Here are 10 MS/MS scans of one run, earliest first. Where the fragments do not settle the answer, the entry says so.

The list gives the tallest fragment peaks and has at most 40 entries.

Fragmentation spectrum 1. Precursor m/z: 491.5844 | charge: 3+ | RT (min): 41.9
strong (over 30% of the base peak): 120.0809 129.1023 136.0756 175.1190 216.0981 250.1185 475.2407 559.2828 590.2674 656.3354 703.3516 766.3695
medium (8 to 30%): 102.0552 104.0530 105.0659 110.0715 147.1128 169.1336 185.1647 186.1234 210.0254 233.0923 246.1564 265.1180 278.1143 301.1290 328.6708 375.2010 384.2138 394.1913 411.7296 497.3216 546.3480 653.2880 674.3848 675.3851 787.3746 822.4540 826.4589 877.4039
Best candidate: IVEKDTMPPTGER
Confidence: very likely
Other possibilities: none in contention
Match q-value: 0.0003; Protein match: RNA helicase (DPMN_135998, A0A9D4JDD9)
Ions assigned: E immonium (102.06), M immonium (104.05), y1 (175.12), a2 (185.16), y6++ (328.67), y7++ (394.19), y5 (559.28), y6 (656.34), y7 (787.37)

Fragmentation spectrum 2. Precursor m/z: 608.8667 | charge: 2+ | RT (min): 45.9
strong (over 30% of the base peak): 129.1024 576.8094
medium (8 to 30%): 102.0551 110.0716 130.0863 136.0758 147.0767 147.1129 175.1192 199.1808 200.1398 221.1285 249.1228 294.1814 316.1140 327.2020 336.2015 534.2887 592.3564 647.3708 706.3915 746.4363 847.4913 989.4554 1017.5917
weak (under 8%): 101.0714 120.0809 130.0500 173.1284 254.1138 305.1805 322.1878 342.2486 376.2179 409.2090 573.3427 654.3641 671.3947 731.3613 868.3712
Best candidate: AKGLTVLGTAGTK
Confidence: toss-up
Other possibilities: AKGLTVIGTAGTK, toss-up
The I/L forms fit the peaks equally well.
Ions assigned for the first candidate: y1-H2O (129.10), y1-NH3 (130.09), y1 (147.11), b2 (200.14), y3 (305.18), y4 (376.22), y6 (534.29), y12++ (573.34), y7 (647.37), y8 (746.44), y9 (847.49), y11 (1017.59)

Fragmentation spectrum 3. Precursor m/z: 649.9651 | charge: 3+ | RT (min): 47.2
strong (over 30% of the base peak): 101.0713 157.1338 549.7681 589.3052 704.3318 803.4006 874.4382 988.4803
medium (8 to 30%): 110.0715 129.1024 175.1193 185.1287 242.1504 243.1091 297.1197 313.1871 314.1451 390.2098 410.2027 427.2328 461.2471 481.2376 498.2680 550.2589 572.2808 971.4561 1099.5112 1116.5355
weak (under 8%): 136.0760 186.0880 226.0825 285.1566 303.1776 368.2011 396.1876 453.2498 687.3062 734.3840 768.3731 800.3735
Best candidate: VGQAM[Oxidation]SSTEDKAYEIM[Oxidation]R
Confidence: toss-up
Other possibilities: none in contention
Ions assigned: Q immonium (101.07), a2 (129.10), Y immonium (136.08), y1 (175.12), b3 (285.16), y6-CH4SO (734.38)
Probable co-eluting peptide: ALQNAVDQASQR, 2+, precursor 650.83. Ions: b2 (185.13), y2 (303.18), b3 (313.19), y3 (390.21), b4 (427.23), y4 (461.25), b5 (498.27), y5 (589.31), y6 (704.33), y7 (803.40), y8 (874.44), y9 (988.48), y10 (1116.54)

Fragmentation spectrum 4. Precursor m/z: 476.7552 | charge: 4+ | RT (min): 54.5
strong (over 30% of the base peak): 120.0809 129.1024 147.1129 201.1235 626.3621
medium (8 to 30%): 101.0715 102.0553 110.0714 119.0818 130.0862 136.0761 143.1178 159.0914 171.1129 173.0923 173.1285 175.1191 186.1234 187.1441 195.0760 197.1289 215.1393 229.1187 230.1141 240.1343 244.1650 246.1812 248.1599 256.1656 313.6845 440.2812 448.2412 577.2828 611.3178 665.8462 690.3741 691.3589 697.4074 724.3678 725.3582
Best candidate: TQQKLEEATGKLEEATK
Confidence: very likely
Other possibilities: none in contention
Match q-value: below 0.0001; Protein match: Tropomyosin (DPMN_114642, A0A9D4QRY0)
Ions assigned: Q immonium (101.07), E immonium (102.06), y1-H2O (129.10), y1-NH3 (130.09), y1 (147.11), b2 (230.11), y2 (248.16), y4 (448.24), y5 (577.28), y6 (690.37)

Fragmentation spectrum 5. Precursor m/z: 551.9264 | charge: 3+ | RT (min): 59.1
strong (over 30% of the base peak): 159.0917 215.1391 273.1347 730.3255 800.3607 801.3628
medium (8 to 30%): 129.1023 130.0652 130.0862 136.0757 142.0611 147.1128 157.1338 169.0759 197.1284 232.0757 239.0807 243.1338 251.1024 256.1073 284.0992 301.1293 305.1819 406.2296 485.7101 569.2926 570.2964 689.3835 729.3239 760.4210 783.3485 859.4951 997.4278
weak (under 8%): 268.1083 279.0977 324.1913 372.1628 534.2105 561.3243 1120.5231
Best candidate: IADYATEDYSSYKK
Confidence: toss-up
Other possibilities: none in contention
Ions assigned: y1-H2O (129.10), y1-NH3 (130.09), Y immonium (136.08), y1 (147.11), a2 (157.13), y9 (1120.52)

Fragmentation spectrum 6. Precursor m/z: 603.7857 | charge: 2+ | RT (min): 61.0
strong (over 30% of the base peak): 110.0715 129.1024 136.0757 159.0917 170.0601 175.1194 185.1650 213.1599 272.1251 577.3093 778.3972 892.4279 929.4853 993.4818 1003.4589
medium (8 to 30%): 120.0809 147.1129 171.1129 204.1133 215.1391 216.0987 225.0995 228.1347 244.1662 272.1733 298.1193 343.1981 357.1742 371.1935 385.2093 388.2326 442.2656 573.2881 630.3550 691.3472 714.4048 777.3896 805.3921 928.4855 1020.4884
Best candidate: WQSNNPTGFR
Confidence: near certain
Other possibilities: none in contention
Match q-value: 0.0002
Ions assigned: F immonium (120.08), W immonium (159.09), y1 (175.12), b2-NH3 (298.12), y5 (577.31), y6 (691.35), y7 (805.39), y8 (892.43), y9-NH3 (1003.46), y9 (1020.49)

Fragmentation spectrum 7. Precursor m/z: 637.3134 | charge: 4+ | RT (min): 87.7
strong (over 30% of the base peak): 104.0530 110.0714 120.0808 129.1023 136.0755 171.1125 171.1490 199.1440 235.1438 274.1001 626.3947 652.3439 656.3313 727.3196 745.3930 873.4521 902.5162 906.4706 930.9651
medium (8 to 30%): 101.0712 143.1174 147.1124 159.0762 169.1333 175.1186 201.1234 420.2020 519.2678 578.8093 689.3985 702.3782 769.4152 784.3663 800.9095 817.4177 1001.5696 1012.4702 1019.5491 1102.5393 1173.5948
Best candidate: VVMNNGADGAQSVFHIHLHVMGGR
Confidence: very likely
Other possibilities: none in contention
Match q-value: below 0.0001
Ions assigned: Q immonium (101.07), M immonium (104.05), H immonium (110.07), F immonium (120.08), a2 (171.15), y1 (175.12), b2 (199.14), y4 (420.20), y5 (519.27), y10++ (578.81), y11++ (652.34), y6 (656.33), y13++ (745.39), y7 (769.42), y14-NH3++ (800.91), y16++ (873.45), y8 (906.47), y17++ (930.97), y9 (1019.55)

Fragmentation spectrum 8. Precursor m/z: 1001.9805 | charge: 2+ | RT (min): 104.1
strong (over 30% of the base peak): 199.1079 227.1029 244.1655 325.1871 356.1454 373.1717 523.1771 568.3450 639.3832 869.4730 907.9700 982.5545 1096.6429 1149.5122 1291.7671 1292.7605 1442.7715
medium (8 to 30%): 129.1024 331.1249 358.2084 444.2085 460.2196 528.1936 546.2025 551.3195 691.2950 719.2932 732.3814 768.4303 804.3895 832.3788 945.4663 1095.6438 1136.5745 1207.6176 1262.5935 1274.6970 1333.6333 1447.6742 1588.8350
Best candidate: [Acetyl]-ADSETLHAAVASYGPC[Carbamidomethyl]AIK
Confidence: toss-up
Other possibilities: none in contention
Ions assigned: y1-H2O (129.10), b5-H2O (528.19), b5 (546.20), y18++ (945.47), y11 (1136.57), y12 (1207.62)
Probable co-eluting peptide: ISGADINAIC[Carbamidomethyl]QEAGMQAVR, 2+, precursor 1002.48. Ions: b5 (444.21), y7 (732.38), y10 (1149.51), y11 (1262.59), y12 (1333.63), y13 (1447.67)

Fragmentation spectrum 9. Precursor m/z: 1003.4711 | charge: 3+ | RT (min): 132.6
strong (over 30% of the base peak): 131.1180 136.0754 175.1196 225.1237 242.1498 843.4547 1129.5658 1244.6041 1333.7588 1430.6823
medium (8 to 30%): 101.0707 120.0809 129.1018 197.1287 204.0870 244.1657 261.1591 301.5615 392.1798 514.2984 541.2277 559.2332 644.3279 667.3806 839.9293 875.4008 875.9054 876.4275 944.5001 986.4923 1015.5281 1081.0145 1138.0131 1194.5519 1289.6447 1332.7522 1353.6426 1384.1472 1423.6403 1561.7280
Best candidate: LQTDYIDLYQGHMWDNATPVEETLR
Confidence: very likely
Other possibilities: none in contention
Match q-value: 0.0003; Protein match: NADP-dependent oxidoreductase domain-containing protein (DPMN_187478, A0A9D4DNE7)
Ions assigned: Q immonium (101.07), Y immonium (136.08), y1 (175.12), internal PV (197.13), b2-NH3 (225.12), b2 (242.15), internal DYI (392.18), y7 (843.45), y8 (944.50), y9 (1015.53), y10 (1129.57), y19++ (1138.01), y20++ (1194.55), y11 (1244.60), y23++ (1384.15), y12 (1430.68), y13 (1561.73)

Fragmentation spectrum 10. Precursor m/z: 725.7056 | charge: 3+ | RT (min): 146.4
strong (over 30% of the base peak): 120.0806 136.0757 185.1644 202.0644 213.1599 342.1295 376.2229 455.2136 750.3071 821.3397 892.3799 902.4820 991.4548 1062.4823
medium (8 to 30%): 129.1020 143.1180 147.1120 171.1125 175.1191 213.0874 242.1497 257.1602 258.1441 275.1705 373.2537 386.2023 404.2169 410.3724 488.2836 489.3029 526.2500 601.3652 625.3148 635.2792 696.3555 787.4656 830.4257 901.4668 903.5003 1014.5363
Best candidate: VLYLPDELAVAVAADC[Carbamidomethyl]AEQK
Confidence: near certain
Other possibilities: none in contention
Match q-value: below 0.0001
Ions assigned: y1-H2O (129.10), Y immonium (136.08), internal AV-CO (143.12), y1 (147.11), internal AV (171.11), a2 (185.16), internal PD (213.09), b2 (213.16), internal AVA (242.15), y2-H2O (257.16), y2-NH3 (258.14), y2 (275.17), internal PDE (342.13), b3 (376.22), y3-H2O (386.20), y3 (404.22), internal LPDE (455.21), b4 (489.30), internal PDELA (526.25), internal PDELAV (625.31), y5 (635.28), y6 (750.31), y7 (821.34), b7 (830.43), y8 (892.38), y9 (991.45), b9 (1014.54), y10 (1062.48)

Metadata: Derived from Dreissena rostriformis bugensis. Recorded for this sample: material: digestive gland. Protease for the digest: trypsin. Instrument | Q Exactive HF-X.